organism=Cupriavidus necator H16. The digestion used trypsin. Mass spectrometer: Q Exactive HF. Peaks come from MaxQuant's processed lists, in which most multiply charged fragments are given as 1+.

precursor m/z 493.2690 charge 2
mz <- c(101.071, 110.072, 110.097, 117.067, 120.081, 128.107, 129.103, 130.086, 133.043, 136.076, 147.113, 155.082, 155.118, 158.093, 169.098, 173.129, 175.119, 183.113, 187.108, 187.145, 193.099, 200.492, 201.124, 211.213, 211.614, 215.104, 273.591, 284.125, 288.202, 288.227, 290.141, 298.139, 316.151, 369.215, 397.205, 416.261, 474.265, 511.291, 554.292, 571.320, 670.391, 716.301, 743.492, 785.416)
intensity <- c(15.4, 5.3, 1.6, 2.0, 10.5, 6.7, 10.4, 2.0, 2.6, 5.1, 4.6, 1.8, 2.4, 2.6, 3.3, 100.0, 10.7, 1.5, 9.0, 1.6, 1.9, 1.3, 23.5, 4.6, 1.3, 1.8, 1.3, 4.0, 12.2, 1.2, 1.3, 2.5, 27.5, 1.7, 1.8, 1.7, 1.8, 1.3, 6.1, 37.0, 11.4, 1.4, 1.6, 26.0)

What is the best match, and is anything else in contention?
TVDVPGELR
ID confidence: 99%
Lower-ranked matches: -

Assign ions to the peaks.
173.129 [a2], 571.320 [y5], 316.151 [b3], 785.416 [y7], 201.124 [b2], 288.202 [y2], 670.391 [y6], 175.119 [y1], 187.108 [internal-VD-CO], 554.292 [y5-NH3], 284.125 [internal-PGE], 158.093 [y1-NH3], 298.139 [b3-H2O], 397.205 [b4-H2O], 215.104 [internal-VD], 155.082 [internal-PG], 474.265 [y4], 183.113 [b2-H2O]